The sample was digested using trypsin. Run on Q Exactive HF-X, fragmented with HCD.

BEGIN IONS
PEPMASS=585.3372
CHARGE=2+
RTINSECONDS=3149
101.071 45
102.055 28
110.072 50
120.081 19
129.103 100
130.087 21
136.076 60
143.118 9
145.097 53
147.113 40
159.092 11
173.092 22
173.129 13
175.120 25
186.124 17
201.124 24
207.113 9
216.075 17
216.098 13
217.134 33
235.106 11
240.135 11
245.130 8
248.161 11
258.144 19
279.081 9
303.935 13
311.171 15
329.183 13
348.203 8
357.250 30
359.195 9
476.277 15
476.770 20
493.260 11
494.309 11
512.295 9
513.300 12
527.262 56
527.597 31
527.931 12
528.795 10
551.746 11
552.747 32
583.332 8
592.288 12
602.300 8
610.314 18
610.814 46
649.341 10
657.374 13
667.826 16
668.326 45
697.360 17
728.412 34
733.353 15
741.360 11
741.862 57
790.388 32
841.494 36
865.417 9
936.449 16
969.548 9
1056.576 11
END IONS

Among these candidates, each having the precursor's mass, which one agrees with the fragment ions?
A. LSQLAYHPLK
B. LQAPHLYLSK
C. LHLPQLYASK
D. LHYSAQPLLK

A (LSQLAYHPLK).

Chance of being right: 0.99
Fragment matches:
| m/z | ion |
|---|---|
| 147.113 | y1 |
| 357.250 | y3 |
| 494.309 | y4 |
| 657.374 | y5 |
| 728.412 | y6 |
| 841.494 | y7 |
| 969.548 | y8 |
| 1056.576 | y9 |
| 528.795 | y9 2+ |
| 201.124 | b2 |
| 329.183 | b3 |
| 513.300 | b5 |
| 129.103 | y1-H2O |
| 130.087 | y1-NH3 |
| 476.770 | y8-NH3 2+ |
| 311.171 | b3-H2O |
| 173.129 | a2 |
| 348.203 | HPL internal |
| 101.071 | imm. Q |
| 110.072 | imm. H |
| 136.076 | imm. Y |